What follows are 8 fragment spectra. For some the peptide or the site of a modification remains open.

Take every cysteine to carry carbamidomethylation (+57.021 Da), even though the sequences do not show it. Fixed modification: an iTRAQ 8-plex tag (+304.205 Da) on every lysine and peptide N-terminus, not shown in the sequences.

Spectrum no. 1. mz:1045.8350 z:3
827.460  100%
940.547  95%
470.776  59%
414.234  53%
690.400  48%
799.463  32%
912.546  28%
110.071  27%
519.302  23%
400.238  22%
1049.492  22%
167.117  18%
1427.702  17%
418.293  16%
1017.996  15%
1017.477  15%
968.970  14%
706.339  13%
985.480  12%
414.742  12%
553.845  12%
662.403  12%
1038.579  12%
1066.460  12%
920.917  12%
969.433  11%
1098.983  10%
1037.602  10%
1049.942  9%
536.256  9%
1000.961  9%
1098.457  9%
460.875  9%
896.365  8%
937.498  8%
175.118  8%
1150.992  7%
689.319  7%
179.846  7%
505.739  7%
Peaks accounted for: 110.071: H immonium, 175.118: y(1), 414.234: b(5)²⁺, 418.293: b(1), 470.776: b(6)²⁺, 519.302: b(7)²⁺, 689.319: y(7)-NH3, 690.400: b(4), 706.339: y(7), 799.463: a(5), 827.460: b(5), 912.546: a(6), 940.547: b(6), 1000.961: y(21)-H3PO4²⁺, 1037.602: b(7), 1049.492: y(22)-H3PO4²⁺, 1049.942: y(21)²⁺, 1098.457: y(22)²⁺
Proposed peptide: ISNAHLPPPPM[Oxidation]APTSGGGM[Oxidation]S[Phospho]LTNTGGTR
Certainty: weak, 40%
Alternatives: ISNAHLPPPPM[Oxidation]APTS[Phospho]GGGM[Oxidation]SLTNTGGTR (very weak, 35%); ISNAHLPPPPM[Oxidation]APT[Phospho]SGGGM[Oxidation]SLTNTGGTR (very weak, 15%)

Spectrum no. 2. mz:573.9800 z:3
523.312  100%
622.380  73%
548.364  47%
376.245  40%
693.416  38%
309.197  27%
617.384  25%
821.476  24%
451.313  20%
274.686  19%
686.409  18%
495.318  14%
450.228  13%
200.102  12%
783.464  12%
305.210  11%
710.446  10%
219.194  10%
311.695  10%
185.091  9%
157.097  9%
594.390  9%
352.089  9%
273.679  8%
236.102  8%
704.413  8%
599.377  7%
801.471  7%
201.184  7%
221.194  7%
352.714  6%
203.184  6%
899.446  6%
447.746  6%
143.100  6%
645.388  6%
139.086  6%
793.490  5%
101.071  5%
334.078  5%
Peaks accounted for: 101.071: Q immonium, 157.097: internal-PS-CO, 185.091: internal-PS, 200.102: internal-AQ, 274.686: y(2)²⁺, 305.210: whole tag, 309.197: y(3)-H3PO4²⁺, 334.078: internal-PSS[Phospho]-H2O, 352.089: internal-PSS[Phospho], 352.714: y(4)-H3PO4²⁺, 376.245: b(1), 450.228: y(5)²⁺, 451.313: y(1), 495.318: a(2), 523.312: b(2), 548.364: y(2), 594.390: a(3), 617.384: y(3)-H3PO4, 622.380: b(3), 693.416: b(4), 704.413: y(4)-H3PO4, 801.471: y(5)-H3PO4, 821.476: b(5), 899.446: y(5)
Proposed peptide: AFVAQPSS[Phospho]PK
Certainty: very strong, 99%
Alternatives: none
Calculated mass: 1718.9218 Da | Stretches of unproven order: P6-S8

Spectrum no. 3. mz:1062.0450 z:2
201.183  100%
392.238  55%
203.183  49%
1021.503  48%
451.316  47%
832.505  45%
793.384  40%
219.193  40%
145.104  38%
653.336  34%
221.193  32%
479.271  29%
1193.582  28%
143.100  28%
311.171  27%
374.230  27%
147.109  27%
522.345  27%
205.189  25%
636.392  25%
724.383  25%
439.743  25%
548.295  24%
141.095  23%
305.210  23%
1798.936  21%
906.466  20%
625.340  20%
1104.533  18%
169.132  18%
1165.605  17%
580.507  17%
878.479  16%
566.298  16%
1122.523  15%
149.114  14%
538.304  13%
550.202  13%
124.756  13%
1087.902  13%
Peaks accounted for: 305.210: whole tag, 392.238: b(1), 451.316: y(1), 479.271: b(2), 522.345: y(2), 538.304: a(3), 548.295: b(3)-H2O, 566.298: b(3), 625.340: a(4), 636.392: y(3), 653.336: b(4), 724.383: b(5), 793.384: b(6)-H3PO4, 832.505: y(5), 906.466: b(7)-H3PO4, 1021.503: b(8)-H3PO4, 1122.523: b(9)-H3PO4, 1193.582: b(10)-H3PO4
Proposed peptide: SSSSAS[Phospho]LDTAPVNAK
Certainty: strong, 90%
Alternatives: none
Calculated mass: 2122.0769 Da | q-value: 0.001 | Stretches of unproven order: S6-A10, P11-V12

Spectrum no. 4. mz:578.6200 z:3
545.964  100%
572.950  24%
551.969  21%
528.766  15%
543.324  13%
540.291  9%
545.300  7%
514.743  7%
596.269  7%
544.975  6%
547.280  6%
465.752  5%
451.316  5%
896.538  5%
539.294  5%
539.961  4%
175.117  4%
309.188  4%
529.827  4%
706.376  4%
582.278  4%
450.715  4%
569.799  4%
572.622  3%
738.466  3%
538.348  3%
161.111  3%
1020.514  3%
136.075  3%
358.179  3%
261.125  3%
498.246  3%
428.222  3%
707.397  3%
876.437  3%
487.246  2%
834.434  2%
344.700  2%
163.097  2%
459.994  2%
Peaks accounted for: 136.075: Y immonium, 175.117: y(1), 309.188: b(3)-H3PO4²⁺, 344.700: b(4)-H3PO4²⁺, 358.179: b(3)²⁺, 450.715: b(5)²⁺, 465.752: b(6)-H3PO4²⁺, 514.743: b(6)²⁺, 543.324: y(5), 545.964: prec-H3PO4³⁺, 547.280: b(7)-H3PO4²⁺, 572.622: prec-H2O³⁺, 572.950: prec-NH3³⁺, 596.269: b(7)²⁺, 706.376: y(6), 834.434: y(7)
Proposed peptide: RSS[Phospho]ANQYPASIR
Certainty: weak, 55%
Alternatives: RS[Phospho]SANQYPASIR (very weak, 35%)

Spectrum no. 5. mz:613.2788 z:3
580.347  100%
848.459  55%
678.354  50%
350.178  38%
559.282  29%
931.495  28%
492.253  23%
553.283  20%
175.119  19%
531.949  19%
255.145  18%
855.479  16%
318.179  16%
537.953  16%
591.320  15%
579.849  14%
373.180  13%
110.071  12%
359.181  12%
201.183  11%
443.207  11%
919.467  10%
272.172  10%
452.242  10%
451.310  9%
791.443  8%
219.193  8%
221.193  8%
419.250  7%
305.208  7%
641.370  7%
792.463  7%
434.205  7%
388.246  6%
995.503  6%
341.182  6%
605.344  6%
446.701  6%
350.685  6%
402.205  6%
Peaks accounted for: 110.071: H immonium, 175.119: y(1), 255.145: y(2)-NH3, 272.172: y(2), 373.180: b(4)-H3PO4²⁺, 446.701: b(5)-H3PO4²⁺, 452.242: b(1), 492.253: y(4), 591.320: y(5), 678.354: y(6), 791.443: y(7), 848.459: y(8), 931.495: y(9)-CH4SO, 995.503: y(9)
Proposed peptide: M[Oxidation]SS[Phospho]HM[Oxidation]GLSVGYPR
Certainty: weak, 50%
Alternatives: M[Oxidation]S[Phospho]SHM[Oxidation]GLSVGYPR (weak, 45%)

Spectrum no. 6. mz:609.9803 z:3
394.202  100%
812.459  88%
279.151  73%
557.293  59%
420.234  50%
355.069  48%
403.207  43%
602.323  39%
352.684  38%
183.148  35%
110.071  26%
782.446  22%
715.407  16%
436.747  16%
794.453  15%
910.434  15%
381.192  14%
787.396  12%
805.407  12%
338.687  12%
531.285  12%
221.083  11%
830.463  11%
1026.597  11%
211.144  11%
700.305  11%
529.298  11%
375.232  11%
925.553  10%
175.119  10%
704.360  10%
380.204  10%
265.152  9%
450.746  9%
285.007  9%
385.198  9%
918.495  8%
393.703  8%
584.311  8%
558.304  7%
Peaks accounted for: 110.071: H immonium, 175.119: y(1), 183.148: internal-LP-CO, 211.144: internal-LP, 279.151: b(2)²⁺, 352.684: b(3)²⁺, 375.232: y(3), 394.202: b(4)-H2O²⁺, 403.207: b(4)²⁺, 420.234: b(1), 450.746: b(5)-H2O²⁺, 529.298: a(2), 531.285: y(5)-H3PO4, 557.293: b(2), 602.323: y(6)-H3PO4, 704.360: b(3), 715.407: y(7)-H3PO4, 787.396: b(4)-H2O, 805.407: b(4), 812.459: y(8)-H3PO4, 910.434: y(8), 918.495: b(5)
Proposed peptide: DHFTLPIASS[Phospho]TVR
Certainty: moderate, 70%
Alternatives: DHFTLPIAS[Phospho]STVR (very weak, 25%)

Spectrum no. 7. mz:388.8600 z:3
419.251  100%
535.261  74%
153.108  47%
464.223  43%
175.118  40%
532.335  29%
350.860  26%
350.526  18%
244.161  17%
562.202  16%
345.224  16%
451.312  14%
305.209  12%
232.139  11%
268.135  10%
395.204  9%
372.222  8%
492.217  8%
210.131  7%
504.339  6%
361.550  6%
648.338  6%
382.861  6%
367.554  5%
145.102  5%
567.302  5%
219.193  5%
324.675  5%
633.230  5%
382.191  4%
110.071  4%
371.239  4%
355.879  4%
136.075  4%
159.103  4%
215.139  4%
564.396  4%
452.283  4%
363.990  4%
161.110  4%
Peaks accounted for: 136.075: Y immonium, 175.118: y(1), 232.139: y(2), 268.135: y(5)-H3PO4²⁺, 305.209: whole tag, 324.675: y(6)-H3PO4²⁺, 382.861: prec-H2O³⁺, 395.204: y(3), 419.251: b(1), 464.223: y(4)-H3PO4, 504.339: a(2), 532.335: b(2), 535.261: y(5)-H3PO4, 562.202: y(4), 633.230: y(5), 648.338: y(6)-H3PO4
Proposed peptide: NIAS[Phospho]YGR
Certainty: very strong, 99%
Alternatives: none
Calculated mass: 1163.5643 Da | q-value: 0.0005 | Stretches of unproven order: none

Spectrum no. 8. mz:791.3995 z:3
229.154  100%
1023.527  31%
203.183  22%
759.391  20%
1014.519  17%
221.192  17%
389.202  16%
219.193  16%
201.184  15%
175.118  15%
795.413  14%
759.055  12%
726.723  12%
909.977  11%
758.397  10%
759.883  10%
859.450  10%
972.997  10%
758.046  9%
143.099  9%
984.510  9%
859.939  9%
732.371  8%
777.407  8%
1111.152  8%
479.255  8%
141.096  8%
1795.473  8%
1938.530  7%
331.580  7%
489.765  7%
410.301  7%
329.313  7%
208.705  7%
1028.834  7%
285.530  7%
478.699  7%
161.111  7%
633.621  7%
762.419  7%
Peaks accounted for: 229.154: y(2), 777.407: b(6)-H2O, 795.413: b(6), 859.450: b(11)²⁺, 909.977: b(12)²⁺, 972.997: b(14)-H2O²⁺, 1023.527: b(8)
Proposed peptide: SASGSTVEFKDTGST[Phospho]PI
Certainty: weak, 40%
Alternatives: SASGSTVEFKDTGS[Phospho]TPI (weak, 40%); SASGSTVEFKDT[Phospho]GSTPI (very weak, 5%)

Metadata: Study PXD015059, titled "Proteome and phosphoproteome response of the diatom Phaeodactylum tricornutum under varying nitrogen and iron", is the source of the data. The biological source of the sample is Phaeodactylum tricornutum. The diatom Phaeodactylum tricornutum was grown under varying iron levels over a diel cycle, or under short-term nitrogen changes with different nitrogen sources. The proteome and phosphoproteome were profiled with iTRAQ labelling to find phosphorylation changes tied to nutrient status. Digestion of the proteins employed trypsin. Source instrument: LTQ Orbitrap Velos.